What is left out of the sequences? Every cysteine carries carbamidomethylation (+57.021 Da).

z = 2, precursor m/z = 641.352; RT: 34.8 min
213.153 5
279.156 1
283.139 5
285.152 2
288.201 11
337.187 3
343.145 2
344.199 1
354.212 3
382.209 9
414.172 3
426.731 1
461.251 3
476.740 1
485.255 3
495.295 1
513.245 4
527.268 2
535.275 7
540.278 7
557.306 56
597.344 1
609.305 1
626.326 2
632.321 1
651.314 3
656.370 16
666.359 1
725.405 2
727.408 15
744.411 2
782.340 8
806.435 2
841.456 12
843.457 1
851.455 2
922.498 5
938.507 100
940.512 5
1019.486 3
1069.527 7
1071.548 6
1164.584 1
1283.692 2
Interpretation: VIMPNAVPGDIR - almost certain
Modified residues: none; Calculated monoisotopic mass: 1280.6911 Da; Share of listed intensity explained: 78%; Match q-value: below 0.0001; Protein: SusC-like TonB-dependent receptor (Fjoh_2020, A5FIC3); Residues: 806-817; Order not shown by the fragments: V1-I2, P8-D10, I11-R12
Annotation:
288.20,y2
557.31,y5
656.37,y6
727.41,y7
841.46,y8
938.51,y9
1069.53,y10
535.28,y10^2
344.20,b3
626.33,b6
725.41,b7
540.28,y5-NH3
461.25,y9-NH3^2
609.31,b6-NH3
283.14,PNA internal
343.15,MPN internal
382.21,PNAV internal

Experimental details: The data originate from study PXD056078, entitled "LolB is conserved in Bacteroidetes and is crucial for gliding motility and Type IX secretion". The sample was obtained from Flavobacterium johnsoniae. Protease: trypsin. For these measurements the instrument was timsTOF Pro.